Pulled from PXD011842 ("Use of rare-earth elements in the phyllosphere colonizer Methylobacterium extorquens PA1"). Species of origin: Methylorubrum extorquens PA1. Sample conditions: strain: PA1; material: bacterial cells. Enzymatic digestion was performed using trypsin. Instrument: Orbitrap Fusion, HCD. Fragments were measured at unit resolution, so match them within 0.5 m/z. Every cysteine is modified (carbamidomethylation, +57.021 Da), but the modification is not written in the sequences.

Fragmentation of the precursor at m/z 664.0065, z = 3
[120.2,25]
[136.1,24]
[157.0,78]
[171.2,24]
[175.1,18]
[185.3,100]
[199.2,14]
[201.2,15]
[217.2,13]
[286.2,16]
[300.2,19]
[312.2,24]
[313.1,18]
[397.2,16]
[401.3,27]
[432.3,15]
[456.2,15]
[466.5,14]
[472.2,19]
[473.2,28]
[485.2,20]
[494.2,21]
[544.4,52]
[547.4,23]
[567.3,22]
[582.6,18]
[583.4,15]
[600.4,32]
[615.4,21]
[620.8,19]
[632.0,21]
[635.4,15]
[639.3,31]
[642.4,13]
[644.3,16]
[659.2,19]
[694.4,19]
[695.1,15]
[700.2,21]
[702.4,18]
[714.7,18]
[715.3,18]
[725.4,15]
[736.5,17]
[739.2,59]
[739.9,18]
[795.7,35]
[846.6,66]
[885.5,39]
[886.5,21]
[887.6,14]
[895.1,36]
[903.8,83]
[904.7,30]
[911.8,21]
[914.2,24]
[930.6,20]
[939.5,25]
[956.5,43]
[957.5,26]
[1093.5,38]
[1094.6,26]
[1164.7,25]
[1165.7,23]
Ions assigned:
  485.2 y3
  600.4 y4
  715.3 y5
  885.5 y7
  956.5 y8
  1093.5 y9
  547.4 y9²⁺
  1164.7 y10
  639.3 y11²⁺
  739.2 y13²⁺
  795.7 y14²⁺
  903.8 y16²⁺
  185.3 b2
  300.2 b3
  401.3 b4
  544.4 b11-H2O²⁺
  120.2 imm F
  136.1 imm Y
  886.5 y7 M+1
  957.5 y8 M+1
  1094.6 y9 M+1
  1165.7 y10 M+1
Top candidate: LADTLAQLAHAGLDDFYR - high, 99%
PTMs: none
Formula: C89H136N24O28
Theoretical neutral mass: 1988.9956 Da
Bonds covered: 12 of 17
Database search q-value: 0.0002
Protein match: Gamma-glutamyltransferase (KEC54_05900, A0AAX3WKK1)
Location: 189-206
Species: Methylorubrum extorquens
Precursor neutral mass: 1988.998 Da
Stretches of unproven order: L1-A2, A6-Q7, G12-L13, F16-R18